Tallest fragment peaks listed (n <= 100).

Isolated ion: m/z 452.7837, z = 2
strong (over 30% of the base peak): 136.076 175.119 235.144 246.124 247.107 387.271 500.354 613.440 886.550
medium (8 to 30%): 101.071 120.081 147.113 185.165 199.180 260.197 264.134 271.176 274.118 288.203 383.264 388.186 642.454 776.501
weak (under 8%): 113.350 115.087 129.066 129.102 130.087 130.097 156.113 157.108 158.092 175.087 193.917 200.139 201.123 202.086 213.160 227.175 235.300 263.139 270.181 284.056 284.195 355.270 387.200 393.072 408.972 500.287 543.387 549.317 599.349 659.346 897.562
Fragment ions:
ion	m/z
y1 +R	175.119
y2 +L	288.203
y3 +V	387.271
y4 +L	500.354
y5 +L	613.440
y6 +Y	776.501
y1-H2O	157.108
y1-NH3	158.092
y2-NH3	271.176
b2-H2O	274.118
b3-H2O	387.200
b3-NH3	388.186
b4-H2O	500.287
b5-H2O	599.349
a1	101.071
a2	264.134
internal LV-CO	185.165
internal LL-CO	199.180
internal LV	213.160
internal LL	227.175
imm(Y)	136.076
Candidate: QYLLVLR 0.99
PTMs: none; Precursor error: -1.5 ppm; Cleavages seen: 6 of 6; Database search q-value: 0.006; Protein match: Collagen alpha-6(VI) chain (col6a4a, A0AB32TBZ3); Location: 333-339; Organism: Danio rerio; Precursor neutral mass: 903.553 Da; Order not shown by the fragments: none

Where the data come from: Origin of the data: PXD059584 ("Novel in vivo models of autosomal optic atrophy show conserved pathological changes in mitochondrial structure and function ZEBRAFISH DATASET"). The biological material was derived from Danio rerio. Conditions of this sample: material: larval heads. Digestion of the proteins employed trypsin. MS used: Q Exactive. These are deconvoluted peaks, so an ion of higher charge, the precursor included, can appear at its 1+ m/z.